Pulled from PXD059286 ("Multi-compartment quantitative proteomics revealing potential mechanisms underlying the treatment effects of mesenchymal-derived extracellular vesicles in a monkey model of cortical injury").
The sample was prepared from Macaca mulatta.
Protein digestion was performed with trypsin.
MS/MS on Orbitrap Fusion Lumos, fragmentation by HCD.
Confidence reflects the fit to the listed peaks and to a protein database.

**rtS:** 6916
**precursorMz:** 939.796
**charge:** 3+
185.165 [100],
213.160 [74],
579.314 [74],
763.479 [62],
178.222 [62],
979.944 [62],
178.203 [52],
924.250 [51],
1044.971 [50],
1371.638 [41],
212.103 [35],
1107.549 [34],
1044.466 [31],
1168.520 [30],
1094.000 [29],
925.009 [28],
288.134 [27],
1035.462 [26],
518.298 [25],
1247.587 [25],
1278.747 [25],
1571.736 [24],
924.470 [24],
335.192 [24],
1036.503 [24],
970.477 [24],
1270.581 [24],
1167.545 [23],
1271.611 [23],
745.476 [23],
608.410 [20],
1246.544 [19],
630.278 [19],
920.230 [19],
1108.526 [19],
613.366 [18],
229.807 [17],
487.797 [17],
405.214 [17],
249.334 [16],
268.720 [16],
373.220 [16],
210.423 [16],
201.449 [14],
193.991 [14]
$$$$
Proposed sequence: LVLGTFVEGSAGDSLTYHNNYPFSTK
Match confidence: 0.90
Mods: none; Share of listed intensity explained: 47%; From protein: Ficolin 2 (LOC100427524, F7BQY4); Species: Macaca mulatta; Precursor neutral mass: 2816.366 Da; Order taken from the database: L1-V2, L3-T5, G9-D13, S14-L15, Y17-H18, N19-Y21, P22-F23, S24-K26
Fragment matches:
  185.165 a2
  213.160 b2
  335.192 y3
  405.214 int. GTFV
  579.314 y5
  613.366 b6-H2O
  924.470 b18++
  970.477 y8
  979.944 y18++
  1035.462 y19-H2O++
  1044.466 y19++
  1044.971 y19++ isotope
  1094.000 y20++
  1167.545 y21++
  1270.581 y10
  1371.638 y11
  1571.736 y13